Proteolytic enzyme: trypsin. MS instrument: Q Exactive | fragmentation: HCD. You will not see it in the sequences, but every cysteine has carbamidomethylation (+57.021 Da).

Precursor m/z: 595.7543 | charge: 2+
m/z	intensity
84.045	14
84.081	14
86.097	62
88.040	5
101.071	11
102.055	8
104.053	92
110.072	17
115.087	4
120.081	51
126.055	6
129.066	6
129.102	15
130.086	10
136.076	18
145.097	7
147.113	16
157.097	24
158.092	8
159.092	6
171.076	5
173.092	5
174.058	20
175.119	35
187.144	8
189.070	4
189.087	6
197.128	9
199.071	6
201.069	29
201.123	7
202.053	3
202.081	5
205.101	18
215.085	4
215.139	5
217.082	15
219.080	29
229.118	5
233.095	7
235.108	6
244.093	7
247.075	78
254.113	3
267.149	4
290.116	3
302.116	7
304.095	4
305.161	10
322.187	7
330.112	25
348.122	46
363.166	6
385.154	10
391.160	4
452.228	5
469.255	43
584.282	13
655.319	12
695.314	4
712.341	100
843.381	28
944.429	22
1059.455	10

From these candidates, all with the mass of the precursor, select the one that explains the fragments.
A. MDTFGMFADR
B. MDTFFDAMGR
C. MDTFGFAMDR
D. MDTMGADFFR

D fits best.

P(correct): 99%
Labelled peaks: y1 +R 175.12, y2 +F 322.19, y3 +F 469.26, y4 +D 584.28, y5 +A 655.32, y6 +G 712.34, y7 +M 843.38, y8 +T 944.43, y9 +D 1059.46, b2 +MD 247.08, b3 +T 348.12, y1-NH3 158.09, y2-NH3 305.16, y3-NH3 452.23, y6-NH3 695.31, b3-H2O 330.11, a2 219.08, internal GA-CO 101.07, internal GA 129.07, internal MG 189.07, internal DT-CO 189.09, internal DT-H2O 199.07, internal TM-CO 205.10, internal TM-H2O 215.09, internal DT 217.08, internal TM 233.10, internal GAD 244.09, internal TMG 290.12, internal GADF 391.16, Imm-D 88.04, Imm-M 104.05, Imm-F 120.08